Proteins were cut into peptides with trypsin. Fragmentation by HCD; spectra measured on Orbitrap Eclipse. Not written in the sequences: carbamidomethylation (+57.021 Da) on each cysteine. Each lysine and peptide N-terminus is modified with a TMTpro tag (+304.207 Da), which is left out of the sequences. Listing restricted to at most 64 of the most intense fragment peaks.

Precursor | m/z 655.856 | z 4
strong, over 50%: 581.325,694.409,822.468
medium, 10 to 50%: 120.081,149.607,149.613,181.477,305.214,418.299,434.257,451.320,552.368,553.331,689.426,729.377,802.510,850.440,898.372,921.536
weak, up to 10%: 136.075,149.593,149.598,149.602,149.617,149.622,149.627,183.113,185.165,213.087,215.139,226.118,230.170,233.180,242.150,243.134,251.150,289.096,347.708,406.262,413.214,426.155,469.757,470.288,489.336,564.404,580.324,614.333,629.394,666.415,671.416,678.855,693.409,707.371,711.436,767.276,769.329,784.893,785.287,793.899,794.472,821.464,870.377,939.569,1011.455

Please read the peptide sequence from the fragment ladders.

Precursor m/z 655.856, charge 4+, neutral mass 2619.395 Da.

y-ion series, C-terminus onward, starting at 19.018 (water plus a proton):
y1 451.320: +432.302 = K(+304.21)
y2 552.368: +101.048 = T
y3 689.426: +137.058 = H
y4 802.510: +113.084 = L/I
y5 939.569: +137.059 = H
Delta (MH+ - last y): 1680.83 = an unassigned stretch

Series: b; read from: N-terminus; start: a proton (1.007):
b1 434.257: +433.250 = E with the terminal +304.21
b2 581.325: +147.068 = F
b3 694.409: +113.084 = L/I
b4 822.468: +128.059 = Q
b5 921.536: +99.068 = V

Given the precursor mass, the b ion at 921.536 and the y ion at 939.569 break bonds that are 760.30 apart: an unassigned stretch

These steps get as far as EFLQV<gap 760.30>HLHTK, leaving the gaps open. Leu and Ile weigh the same, so both are written L.

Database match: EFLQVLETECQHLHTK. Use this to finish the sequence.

The gap of 760.30 is LETEC[+57.0215]Q, calculated 760.306.
Its calculated mass is 2619.398 Da, and the precursor gives 2619.395.

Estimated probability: 0.99
Ion assignments: 120.081 (F immonium), 215.139 (int. LE-CO), 242.150 (int. LQ), 243.134 (int. LE), 251.150 (int. HL), 289.096 (int. CQ), 305.214 (tag ion), 406.262 (a1), 426.155 (int. CQH), 434.257 (b1), 451.320 (y1), 470.288 (y5 2+), 552.368 (y2), 553.331 (a2), 581.325 (b2), 614.333 (y7 2+), 666.415 (a3), 671.416 (y3-H2O), 678.855 (y8 2+), 689.426 (y3), 694.409 (b3), 729.377 (y9 2+), 784.893 (y10-H2O 2+), 793.899 (y10 2+), 794.472 (a4), 802.510 (y4), 822.468 (b4), 850.440 (y11 2+), 921.536 (b5), 939.569 (y5)